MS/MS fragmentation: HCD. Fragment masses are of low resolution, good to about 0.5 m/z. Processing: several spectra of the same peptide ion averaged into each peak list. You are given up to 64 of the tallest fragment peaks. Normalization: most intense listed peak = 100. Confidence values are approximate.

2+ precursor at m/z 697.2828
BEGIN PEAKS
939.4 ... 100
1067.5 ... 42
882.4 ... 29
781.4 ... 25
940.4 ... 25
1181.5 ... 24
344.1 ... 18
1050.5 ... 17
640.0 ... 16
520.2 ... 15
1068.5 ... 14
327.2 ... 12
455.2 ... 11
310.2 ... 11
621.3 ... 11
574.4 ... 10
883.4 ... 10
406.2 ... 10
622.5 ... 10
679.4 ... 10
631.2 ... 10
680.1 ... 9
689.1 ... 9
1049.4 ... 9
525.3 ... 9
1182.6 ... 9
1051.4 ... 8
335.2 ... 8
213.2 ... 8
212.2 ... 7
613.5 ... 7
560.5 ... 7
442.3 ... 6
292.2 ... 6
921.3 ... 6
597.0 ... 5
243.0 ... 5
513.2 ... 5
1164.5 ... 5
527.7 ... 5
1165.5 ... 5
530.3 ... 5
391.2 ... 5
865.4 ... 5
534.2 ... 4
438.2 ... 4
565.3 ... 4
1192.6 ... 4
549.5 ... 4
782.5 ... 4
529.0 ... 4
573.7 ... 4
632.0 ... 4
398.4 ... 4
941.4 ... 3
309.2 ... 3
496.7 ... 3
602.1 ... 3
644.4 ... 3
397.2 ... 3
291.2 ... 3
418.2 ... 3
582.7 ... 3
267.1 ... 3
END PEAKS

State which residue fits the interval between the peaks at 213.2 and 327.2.
The gap equals 114.0 and corresponds to asparagine (N), which has a residue mass of 114.0.

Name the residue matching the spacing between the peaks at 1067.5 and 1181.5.
Between the peaks lies a gap of 114.0, matching asparagine (N), for which the residue mass is 114.0.

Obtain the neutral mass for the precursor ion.
The m/z less the proton mass (1.00728), all multiplied by 2, is 1392.551 Da.

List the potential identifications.
DPNQGTC(+57.02)TNAC(+57.02)R 0.99

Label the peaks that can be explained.
213.2 [b2]; 309.2 [b3-H2O]; 310.2 [b3-NH3]; 327.2 [b3]; 335.2 [y2]; 391.2 [y6 2+]; 406.2 [y3]; 438.2 [b4-NH3]; 455.2 [b4]; 520.2 [y4]; 525.3 [y9-H2O 2+]; 534.2 [y9 2+]; 621.3 [y5]; 640.0 [y11 2+]; 689.1 [parent-NH3 2+]; 781.4 [y6]; 782.5 [y6 13C]; 865.4 [y7-NH3]; 882.4 [y7]; 883.4 [y7 13C]; 939.4 [y8]; 940.4 [y8 13C]; 1049.4 [y9-H2O]; 1050.5 [y9-NH3]; 1051.4 [y9-NH3 13C]; 1067.5 [y9]; 1068.5 [y9 13C]; 1164.5 [y10-NH3]; 1181.5 [y10]; 1182.6 [y10 13C]

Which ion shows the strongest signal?
m/z 939.4 is identified as y8, representing the last 8 residues (GTCTNACR), charge 1+.

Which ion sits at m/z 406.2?
Assignment for m/z 406.2: y3, i.e. the last 3 residues (ACR), charge 1+.

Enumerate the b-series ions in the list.
b2, b3 and b4.